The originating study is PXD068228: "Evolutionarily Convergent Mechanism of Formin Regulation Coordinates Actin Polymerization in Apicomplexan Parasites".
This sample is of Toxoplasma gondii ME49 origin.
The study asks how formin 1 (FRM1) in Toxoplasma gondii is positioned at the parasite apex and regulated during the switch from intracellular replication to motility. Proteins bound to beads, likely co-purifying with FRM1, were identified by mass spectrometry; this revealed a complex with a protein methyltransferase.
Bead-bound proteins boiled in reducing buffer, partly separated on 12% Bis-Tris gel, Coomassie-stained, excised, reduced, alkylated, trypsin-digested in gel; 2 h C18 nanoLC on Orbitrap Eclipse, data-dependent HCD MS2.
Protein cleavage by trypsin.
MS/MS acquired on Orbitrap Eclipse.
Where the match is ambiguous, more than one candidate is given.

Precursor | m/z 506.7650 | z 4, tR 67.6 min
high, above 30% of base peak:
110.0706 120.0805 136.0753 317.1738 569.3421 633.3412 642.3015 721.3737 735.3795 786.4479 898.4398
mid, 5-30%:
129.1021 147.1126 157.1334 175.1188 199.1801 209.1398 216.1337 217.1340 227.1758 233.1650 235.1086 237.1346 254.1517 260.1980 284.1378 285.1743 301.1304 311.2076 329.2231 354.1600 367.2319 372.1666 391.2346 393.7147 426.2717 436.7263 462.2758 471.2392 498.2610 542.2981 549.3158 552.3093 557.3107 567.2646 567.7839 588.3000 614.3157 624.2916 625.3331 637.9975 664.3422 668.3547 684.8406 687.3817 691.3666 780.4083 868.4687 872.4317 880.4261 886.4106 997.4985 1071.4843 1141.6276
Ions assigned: 147.1126 y1, 260.1980 y2, 391.2346 y3, 462.2758 y4, 625.3331 y5, 898.4398 y8, 997.4985 y9, 567.7839 y10^2+, 684.8406 y12^2+, 216.1337 b2, 329.2231 b3, 426.2717 b4, 557.3107 b5, 129.1021 y1-H2O, 880.4261 y8-H2O, 311.2076 b3-H2O, 372.1666 AYH internal, 110.0706 imm(H), 136.0753 imm(Y)
Call: SKLPMVAYHVSGEYAMLK (almost certain, 99%)
Calculated mass: 2023.0271 Da; Error: +1.9 ppm; Share of listed intensity explained: 31%; Bond coverage: 13 of 17; Precursor neutral mass: 2023.031 Da